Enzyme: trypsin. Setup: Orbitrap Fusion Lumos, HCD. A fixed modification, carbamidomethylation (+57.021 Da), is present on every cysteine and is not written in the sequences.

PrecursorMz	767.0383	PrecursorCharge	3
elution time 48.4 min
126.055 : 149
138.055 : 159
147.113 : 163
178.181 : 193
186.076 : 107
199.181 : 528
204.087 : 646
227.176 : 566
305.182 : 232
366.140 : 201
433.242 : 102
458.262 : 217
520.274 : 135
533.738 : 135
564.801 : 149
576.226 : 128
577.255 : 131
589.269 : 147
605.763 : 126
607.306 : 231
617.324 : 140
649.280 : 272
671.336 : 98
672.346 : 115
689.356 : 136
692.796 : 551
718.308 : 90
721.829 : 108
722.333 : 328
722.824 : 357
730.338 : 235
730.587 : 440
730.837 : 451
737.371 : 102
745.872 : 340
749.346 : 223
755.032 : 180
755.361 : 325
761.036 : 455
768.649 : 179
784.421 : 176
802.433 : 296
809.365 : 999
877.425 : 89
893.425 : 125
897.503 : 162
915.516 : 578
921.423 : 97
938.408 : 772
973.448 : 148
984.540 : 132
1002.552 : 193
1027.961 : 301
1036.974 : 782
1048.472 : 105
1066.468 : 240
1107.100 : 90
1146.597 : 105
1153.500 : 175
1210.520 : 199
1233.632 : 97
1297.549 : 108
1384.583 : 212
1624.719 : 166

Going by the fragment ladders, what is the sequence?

Taking the precursor at m/z 767.0383 with its charge of 3+, we get a neutral mass of 2298.093 Da.

y ladder, starting at 19.018 for water plus a proton, read from the C-terminus:
y1 147.113: +128.095 = K
y3 305.182: +158.069 = perhaps A + S, or G + T (order unknown)
y4 433.242: +128.060 = Q
y5 520.274: +87.032 = S
y6 607.306: +87.032 = S
y7 722.333: +115.027 = D
y8 809.365: +87.032 = S
y9 938.408: +129.043 = E
y10 1066.468: +128.060 = Q
y11 1153.500: +87.032 = S
y12 1210.520: +57.020 = G
y13 1297.549: +87.029 = S
y14 1384.583: +87.034 = S
How far from the last y ion to MH+? 914.52 = a stretch of undetermined residues

With a proton (1.007) as the starting point, the b ladder from the N-terminus reads:
b2 227.176: +226.169 = maybe L/I + L/I
b? 458.262: +231.086 = perhaps A + C(+57.02) (order unknown)
b? 802.433: +344.171 = a stretch of undetermined residues
b? 915.516: +113.083 = L/I
b? 1002.552: +87.036 = S
b? 1146.597: +144.045 = perhaps G + S (order unknown)
b? 1233.632: +87.035 = S

Reading, N- to C-terminus: [226.169][231.086][344.171]LSSGSQESDSSQ[158.069]K (unresolved stretches are given as masses). L = Leu or Ile.

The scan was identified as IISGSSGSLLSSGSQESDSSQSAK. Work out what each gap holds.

- II: calculated 226.168, observed 226.169
- SGS: calculated 231.086, observed 231.086
- SGSL: calculated 344.170, observed 344.171
- SA: calculated 158.069, observed 158.069
The peptide's calculated mass is 2298.082 Da.

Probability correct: 99%
Labelled peaks: y1 147.113 | y3 305.182 | y4 433.242 | y5 520.274 | y6 607.306 | y7 722.333 | y8 809.365 | y9 938.408 | y10 1066.468 | y10²⁺ 533.738 | y11 1153.500 | y11²⁺ 577.255 | y12 1210.520 | y12²⁺ 605.763 | y13 1297.549 | y13²⁺ 649.280 | y14 1384.583 | y14²⁺ 692.796 | y19²⁺ 921.423 | y22²⁺ 1036.974 | b2 227.176 | b5 458.262 | b9 802.433 | b10 915.516 | b11 1002.552 | b13 1146.597 | b14 1233.632 | y22-H2O²⁺ 1027.961 | b8-H2O 671.336 | b9-H2O 784.421 | b10-H2O 897.503 | b11-H2O 984.540 | a2 199.181 | precursor-H2O³⁺ 761.036